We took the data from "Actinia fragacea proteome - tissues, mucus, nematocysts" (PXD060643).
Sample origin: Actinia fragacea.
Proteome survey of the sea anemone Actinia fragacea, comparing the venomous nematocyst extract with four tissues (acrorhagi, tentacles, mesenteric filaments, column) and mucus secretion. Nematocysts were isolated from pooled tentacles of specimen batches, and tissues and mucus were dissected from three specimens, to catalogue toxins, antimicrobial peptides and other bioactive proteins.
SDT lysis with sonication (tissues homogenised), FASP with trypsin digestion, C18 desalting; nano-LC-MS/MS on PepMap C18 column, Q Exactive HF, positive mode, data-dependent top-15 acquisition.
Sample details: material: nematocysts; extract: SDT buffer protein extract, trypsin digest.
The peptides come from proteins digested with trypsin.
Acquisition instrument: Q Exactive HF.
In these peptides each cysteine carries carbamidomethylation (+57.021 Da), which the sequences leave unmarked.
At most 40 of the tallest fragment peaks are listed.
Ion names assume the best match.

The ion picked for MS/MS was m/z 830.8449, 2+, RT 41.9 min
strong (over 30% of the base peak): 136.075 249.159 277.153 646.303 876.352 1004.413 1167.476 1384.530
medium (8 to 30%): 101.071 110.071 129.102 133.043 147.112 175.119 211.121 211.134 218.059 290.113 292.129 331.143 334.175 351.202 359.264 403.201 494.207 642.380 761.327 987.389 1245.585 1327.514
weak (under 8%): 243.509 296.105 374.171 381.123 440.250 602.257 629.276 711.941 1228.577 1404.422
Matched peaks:
101.071	Q immonium
133.043	C(cam) immonium
136.075	Y immonium
175.119	y1
218.059	internal-GC
249.159	a2
277.153	b2
292.129	internal-YQ
331.143	internal-LGC
334.175	b3
381.123	internal-GCY
403.201	y3
494.207	b4
629.276	y5-NH3
646.303	y5
761.327	y6
876.352	y7
987.389	y8-NH3
1004.413	y8
1167.476	y9
1327.514	y10
1384.530	y11
Likeliest peptide: YLGCYQDDGWNNR, 0.99
Formula: C71H97N21O24S
Theoretical neutral mass: 1659.6736 Da
Precursor mass error: +1.0 ppm
Protein match: Protein kinase C-binding protein NELL1-like (LOC116287166, A0A6P8H1Z0)
Observed mass: 1659.675 Da
Residues the ladder does not order: Y1-L2, G9-W10